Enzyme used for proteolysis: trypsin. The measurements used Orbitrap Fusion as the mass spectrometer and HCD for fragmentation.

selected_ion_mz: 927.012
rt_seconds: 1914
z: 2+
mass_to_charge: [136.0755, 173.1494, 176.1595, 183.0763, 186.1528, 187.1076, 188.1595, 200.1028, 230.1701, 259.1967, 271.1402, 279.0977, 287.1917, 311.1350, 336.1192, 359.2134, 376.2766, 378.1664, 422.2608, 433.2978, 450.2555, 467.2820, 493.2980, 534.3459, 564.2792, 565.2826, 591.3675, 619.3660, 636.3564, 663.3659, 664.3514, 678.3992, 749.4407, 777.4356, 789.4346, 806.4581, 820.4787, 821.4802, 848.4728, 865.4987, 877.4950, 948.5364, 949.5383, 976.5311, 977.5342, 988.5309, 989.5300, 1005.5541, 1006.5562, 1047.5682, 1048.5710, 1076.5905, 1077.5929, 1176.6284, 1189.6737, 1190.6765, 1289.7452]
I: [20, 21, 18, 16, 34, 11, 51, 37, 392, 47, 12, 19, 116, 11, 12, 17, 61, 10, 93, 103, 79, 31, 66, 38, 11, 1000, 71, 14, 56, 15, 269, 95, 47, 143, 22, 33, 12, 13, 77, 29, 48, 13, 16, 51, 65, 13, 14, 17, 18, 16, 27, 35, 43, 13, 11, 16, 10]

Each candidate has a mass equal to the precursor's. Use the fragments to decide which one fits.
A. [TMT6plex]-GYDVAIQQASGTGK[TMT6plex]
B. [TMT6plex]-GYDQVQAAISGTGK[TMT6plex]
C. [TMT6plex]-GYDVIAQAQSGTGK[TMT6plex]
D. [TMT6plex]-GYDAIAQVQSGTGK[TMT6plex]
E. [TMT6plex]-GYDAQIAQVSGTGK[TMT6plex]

[TMT6plex]-GYDVIAQAQSGTGK[TMT6plex], listed as C. How many b and y ions does each candidate match? 15 for A, 9 for B, 18 for C, 10 for D and 8 for E.

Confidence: near certain, 99%
Fragment matches: 136.0755 = Imm-Y, 200.1028 = internal AQ, 230.1701 = tag ion, 259.1967 = a(1), 271.1402 = internal AQA, 279.0977 = internal YD, 287.1917 = b(1), 376.2766 = y(1), 378.1664 = internal YDV, 422.2608 = a(2), 433.2978 = y(2), 450.2555 = b(2), 534.3459 = y(3), 565.2826 = b(3), 591.3675 = y(4), 636.3564 = y(11)-NH3++, 664.3514 = b(4), 678.3992 = y(5), 749.4407 = a(5), 777.4356 = b(5), 789.4346 = y(6)-NH3, 806.4581 = y(6), 820.4787 = a(6), 848.4728 = b(6), 877.4950 = y(7), 948.5364 = a(7), 976.5311 = b(7), 988.5309 = y(8)-NH3, 989.5300 = y(8)-NH3 13C, 1005.5541 = y(8), 1006.5562 = y(8) 13C, 1047.5682 = b(8), 1076.5905 = y(9), 1077.5929 = y(9) 13C, 1189.6737 = y(10)